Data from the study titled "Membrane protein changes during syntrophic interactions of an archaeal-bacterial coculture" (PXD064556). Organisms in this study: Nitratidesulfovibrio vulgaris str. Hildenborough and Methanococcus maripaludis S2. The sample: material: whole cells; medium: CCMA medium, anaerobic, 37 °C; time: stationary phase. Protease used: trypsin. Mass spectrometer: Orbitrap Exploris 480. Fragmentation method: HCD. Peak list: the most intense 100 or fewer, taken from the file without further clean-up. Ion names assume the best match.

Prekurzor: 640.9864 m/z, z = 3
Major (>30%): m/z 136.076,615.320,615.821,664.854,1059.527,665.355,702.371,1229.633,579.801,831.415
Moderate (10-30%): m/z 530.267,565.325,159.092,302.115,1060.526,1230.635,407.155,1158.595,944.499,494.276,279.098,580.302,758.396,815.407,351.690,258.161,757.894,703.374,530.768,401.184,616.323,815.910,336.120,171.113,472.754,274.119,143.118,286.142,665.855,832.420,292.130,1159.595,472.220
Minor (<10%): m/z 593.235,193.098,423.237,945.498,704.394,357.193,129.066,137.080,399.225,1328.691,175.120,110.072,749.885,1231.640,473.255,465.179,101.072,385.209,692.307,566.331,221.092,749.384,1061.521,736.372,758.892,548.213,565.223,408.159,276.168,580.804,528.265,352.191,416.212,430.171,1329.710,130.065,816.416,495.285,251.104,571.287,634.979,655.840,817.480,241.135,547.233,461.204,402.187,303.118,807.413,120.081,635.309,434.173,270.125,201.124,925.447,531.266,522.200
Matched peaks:
* 175.12 = y1 +R
* 276.17 = y2 +T
* 423.24 = y3 +F
* 494.28 = y4 +A
* 702.37 = y6 +HA
* 351.69 = y6^2+
* 831.42 = y7 +E
* 416.21 = y7^2+
* 944.50 = y8 +L
* 472.75 = y8^2+
* 1059.53 = y9 +D
* 530.27 = y9^2+
* 1158.60 = y10 +V
* 579.80 = y10^2+
* 1229.63 = y11 +A
* 615.32 = y11^2+
* 1328.69 = y12 +V
* 664.85 = y12^2+
* 757.89 = y13^2+ +W
* 815.41 = y14^2+ +D
* 925.45 = y16^2+ +GY
* 129.07 = b2 +AG
* 292.13 = b3 +Y
* 407.16 = b4 +D
* 593.24 = b5 +W
* 692.31 = b6 +V
* 571.29 = y10-17^2+
* 749.38 = y13-17^2+
* 274.12 = b3-18
* 101.07 = a2
* 634.98 = prec-18^3+
* 143.12 = internal-VA-28
* 171.11 = internal-VA
* 193.10 = internal-GY-28
* 221.09 = internal-GY
* 251.10 = internal-YD-28
* 279.10 = internal-YD
* 286.14 = internal-AVD
* 302.12 = internal-DW
* 336.12 = internal-GYD
* 357.19 = internal-WVA
* 385.21 = internal-VAVD
* 399.23 = internal-AVDL
* 401.18 = internal-DWV
* 465.18 = internal-YDW
* 472.22 = internal-DWVA
* 522.20 = internal-GYDW
* 110.07 = H immonium
* 120.08 = F immonium
* 136.08 = Y immonium
* 159.09 = W immonium
* 137.08 = Y immonium iso1
* 303.12 = internal-DW iso1
* 352.19 = y6^2+ iso1
* 402.19 = internal-DWV iso1
* 408.16 = b4 iso1
* 473.26 = y8^2+ iso1
* 530.77 = y9^2+ iso1
* 531.27 = y9^2+ iso2
* 580.30 = y10^2+ iso1
* 580.80 = y10^2+ iso2
* 615.82 = y11^2+ iso1
* 616.32 = y11^2+ iso2
* 635.31 = prec-18^3+ iso1
* 665.36 = y12^2+ iso1
* 665.86 = y12^2+ iso2
* 703.37 = y6 iso1
* 749.89 = y13-17^2+ iso1
* 758.40 = y13^2+ iso1
* 758.89 = y13^2+ iso2
* 815.91 = y14^2+ iso1
* 816.42 = y14^2+ iso2
* 832.42 = y7 iso1
* 945.50 = y8 iso1
* 1060.53 = y9 iso1
* 1061.52 = y9 iso2
* 1159.60 = y10 iso1
* 1230.64 = y11 iso1
* 1231.64 = y11 iso2
Best match: AGYDWVAVDLEHAAFTR
Reliability: almost certain
Modified residues: none
Chemical formula: C88H125N23O26
Calculated mass: 1919.9166 Da
Mass error: +10.8 ppm
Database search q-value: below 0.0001
From protein: HPCH/HPAI aldolase family protein (DVU_0343, Q72F71)
Residues: 36-52
Precursor neutral mass: 1919.937 Da